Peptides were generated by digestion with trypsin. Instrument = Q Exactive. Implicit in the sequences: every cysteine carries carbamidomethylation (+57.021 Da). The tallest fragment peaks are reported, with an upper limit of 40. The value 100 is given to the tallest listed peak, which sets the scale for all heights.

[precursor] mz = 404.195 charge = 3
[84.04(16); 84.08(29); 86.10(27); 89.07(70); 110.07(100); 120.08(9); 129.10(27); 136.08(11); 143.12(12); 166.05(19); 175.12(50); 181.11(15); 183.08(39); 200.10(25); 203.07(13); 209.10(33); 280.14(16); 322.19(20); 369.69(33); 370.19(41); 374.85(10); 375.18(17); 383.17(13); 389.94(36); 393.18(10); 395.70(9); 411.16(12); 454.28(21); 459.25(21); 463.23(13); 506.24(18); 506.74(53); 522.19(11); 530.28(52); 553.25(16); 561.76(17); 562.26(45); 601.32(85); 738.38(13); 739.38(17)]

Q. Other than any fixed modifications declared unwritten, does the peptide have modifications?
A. No modification to report.

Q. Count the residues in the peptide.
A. A total of 11 residues.

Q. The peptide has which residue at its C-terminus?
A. Arginine, written R.

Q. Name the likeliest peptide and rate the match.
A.
  AQSDAHAAHFR | confident

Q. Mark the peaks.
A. y1 175.12, y2 322.19, y3 459.25, y4 530.28, y5 601.32, y6 738.38, y6++ 369.69, y9++ 506.24, b2 200.10, y10-NH3++ 561.76, b2-NH3 183.08, AH-CO internal 181.11, SD internal 203.07, AH internal 209.10, AHA internal 280.14, SDAH internal 411.16, imm(Q-NH3) 84.04, imm(H) 110.07, imm(F) 120.08

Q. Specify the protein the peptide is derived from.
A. Glutamate--cysteine ligase (gshA, A0AB73G0V8, Burkholderia ubonensis), residues 476 to 486.

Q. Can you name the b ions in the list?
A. b2.